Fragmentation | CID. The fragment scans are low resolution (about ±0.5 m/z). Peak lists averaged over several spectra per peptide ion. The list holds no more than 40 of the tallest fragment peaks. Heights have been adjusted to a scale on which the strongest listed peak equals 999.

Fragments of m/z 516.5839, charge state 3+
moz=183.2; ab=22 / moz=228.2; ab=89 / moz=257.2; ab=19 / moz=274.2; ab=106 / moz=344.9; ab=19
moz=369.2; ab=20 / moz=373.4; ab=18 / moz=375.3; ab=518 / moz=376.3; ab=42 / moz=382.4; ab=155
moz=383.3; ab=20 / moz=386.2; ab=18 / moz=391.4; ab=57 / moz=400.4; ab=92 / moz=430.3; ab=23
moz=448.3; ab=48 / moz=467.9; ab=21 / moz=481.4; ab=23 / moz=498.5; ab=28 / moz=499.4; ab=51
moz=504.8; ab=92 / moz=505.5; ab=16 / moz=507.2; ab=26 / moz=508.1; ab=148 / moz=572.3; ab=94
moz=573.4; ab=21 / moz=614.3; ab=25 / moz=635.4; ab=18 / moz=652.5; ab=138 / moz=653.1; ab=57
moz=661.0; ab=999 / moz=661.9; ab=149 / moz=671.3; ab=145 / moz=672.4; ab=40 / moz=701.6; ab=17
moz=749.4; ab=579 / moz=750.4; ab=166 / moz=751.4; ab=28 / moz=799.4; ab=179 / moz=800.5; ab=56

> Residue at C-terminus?
It is lysine (K).

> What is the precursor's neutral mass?
1546.730 Da, from (m/z − 1.00728) × 3.

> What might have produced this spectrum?
VKPSTTGQPC(+57.02)ESEK
Confidence in the match: confident
Alternatives: none

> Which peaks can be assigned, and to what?
m/z 661.0: y12²⁺
m/z 749.4: y6
m/z 375.3: y6²⁺
m/z 799.4: b8
m/z 750.4: y6 M+1
m/z 671.3: b7
m/z 652.5: y5 or y12-NH3²⁺
m/z 400.4: b8²⁺
m/z 228.2: b2
m/z 391.4: b8-H2O²⁺
m/z 800.5: b8 M+1
m/z 672.4: b7 M+1
m/z 614.3: b6
m/z 430.3: y7-H2O²⁺
m/z 467.9: y8²⁺

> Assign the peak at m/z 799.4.
You are looking at b8 at m/z 799.4, which corresponds to the first 8 residues (VKPSTTGQ), charge 1+.

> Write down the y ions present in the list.
y6, y8 and y12.

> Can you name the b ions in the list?
b2, b6, b7 and b8.

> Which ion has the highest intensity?
At m/z 661.0: y12²⁺, corresponding to the last 12 residues (PSTTGQPCESEK), charge 2+.